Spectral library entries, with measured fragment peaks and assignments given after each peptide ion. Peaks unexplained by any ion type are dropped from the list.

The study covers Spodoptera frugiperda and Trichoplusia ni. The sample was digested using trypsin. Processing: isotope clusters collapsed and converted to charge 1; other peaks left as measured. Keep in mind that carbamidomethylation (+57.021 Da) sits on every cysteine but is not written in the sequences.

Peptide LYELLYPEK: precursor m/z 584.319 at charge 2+
	1054.546 <3> y8
	891.484 <11> y7
	873.475 <3> y7-H2O
	762.440 <7> y6
	649.357 <6> y5
	536.271 <24> y4
	519.281 <4> b4
	491.289 <2> a4
	406.198 <15> b3
	390.164 <4> int(YPE)
	373.208 <91> y3
	356.218 <10> int(ELL)
	355.198 <5> y3-H2O
	293.113 <12> int(YE)
	277.155 <23> b2
	276.156 <7> y2
	265.117 <6> int(YE-CO)
	258.145 <7> y2-H2O
	249.160 <62> a2
	243.134 <15> int(EL)
	227.175 <4> int(LL)
	227.102 <18> int(PE)
	215.139 <6> int(EL-CO)
	199.180 <4> int(LL-CO)
	199.108 <8> int(PE-CO)
	147.113 <18> y1
	136.076 <100> immonium Y
	130.086 <7> y1-NH3
	129.102 <14> y1-H2O
Assignment confidence: confident

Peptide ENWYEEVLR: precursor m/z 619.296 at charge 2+
	994.500 <44> y7
	808.420 <87> y6
	645.357 <87> y5
	627.347 <15> y5-H2O
	516.314 <41> y4
	498.301 <6> y4-H2O
	422.156 <7> int(YEE)
	412.163 <10> b3-H2O
	387.272 <25> y3
	293.113 <8> int(YE)
	288.203 <14> y2
	271.176 <11> y2-NH3
	244.093 <30> b2
	227.066 <7> b2-NH3
	226.082 <30> b2-H2O
	216.098 <7> a2
	175.119 <49> y1
	159.092 <100> immonium W
	158.092 <7> y1-NH3
	136.076 <31> immonium Y
Assignment confidence: confident

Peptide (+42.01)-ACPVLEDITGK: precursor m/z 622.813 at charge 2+
	1113.559 <3> y10-H2O
	971.541 <34> y9
	874.487 <10> y8
	775.419 <32> y7
	662.337 <14> y6
	644.324 <3> y6-H2O
	554.282 <23> int(PVLED)
	533.295 <9> y5
	439.259 <6> int(PVLE)
	418.266 <9> y4
	358.161 <10> int(LED)
	357.160 <6> int(CPV)
	310.213 <6> int(PVL)
	305.182 <19> y3
	274.085 <13> b2
	246.091 <4> a2
	204.134 <11> y2
	186.125 <3> y2-H2O
	147.113 <12> y1
	133.043 <100> immonium C(cam)
	130.086 <7> y1-NH3
	129.102 <14> y1-H2O
	114.055 <11> b1
Assignment confidence: confident

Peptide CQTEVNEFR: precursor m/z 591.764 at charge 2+
	1022.488 <6> y8
	1005.463 <21> y8-NH3
	1004.478 <8> y8-H2O
	894.431 <100> y7
	877.408 <4> y7-NH3
	793.383 <40> y6
	775.370 <12> y6-H2O
	664.341 <52> y5
	647.315 <4> y5-NH3
	565.273 <39> y4
	548.246 <10> y4-NH3
	451.230 <9> y3
	390.144 <9> b3
	373.113 <4> b3-NH3
	372.133 <6> b3-H2O
	343.163 <5> int(EVN)
	322.187 <59> y2
	305.160 <12> y2-NH3
	289.096 <34> b2
	272.069 <20> b2-NH3
	271.086 <9> b2-H2O
	244.093 <7> int(NE)
	231.097 <8> int(TE)
	213.087 <6> int(TE-H2O)
	175.119 <35> y1
	158.092 <11> y1-NH3
	133.043 <66> a1
	120.081 <19> immonium F
Assignment confidence: confident

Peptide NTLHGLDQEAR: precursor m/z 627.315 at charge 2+
	1139.580 <2> y10
	1038.533 <15> y9
	925.448 <100> y8
	908.424 <3> y8-NH3
	907.436 <5> y8-H2O
	788.389 <80> y7
	771.365 <3> y7-NH3
	731.368 <10> y6
	618.284 <8> y5
	523.263 <3> b5
	503.257 <28> y4
	486.230 <3> y4-NH3
	485.243 <2> y4-H2O
	466.241 <5> b4
	438.246 <4> a4
	423.199 <6> int(HGLD)
	375.199 <2> y3
	329.182 <4> b3
	311.171 <9> b3-H2O
	308.172 <4> int(LHG)
	251.151 <9> int(LH)
	246.156 <27> y2
	244.093 <2> int(DQ)
	229.130 <3> y2-NH3
	223.155 <5> int(LH-CO)
	216.098 <29> b2
	199.071 <3> b2-NH3
	198.087 <14> b2-H2O
	195.088 <7> int(HG)
	188.103 <17> a2
	175.119 <16> y1
	158.092 <4> y1-NH3
	112.087 <2> immonium R-NH3
	110.072 <73> immonium H
Assignment confidence: confident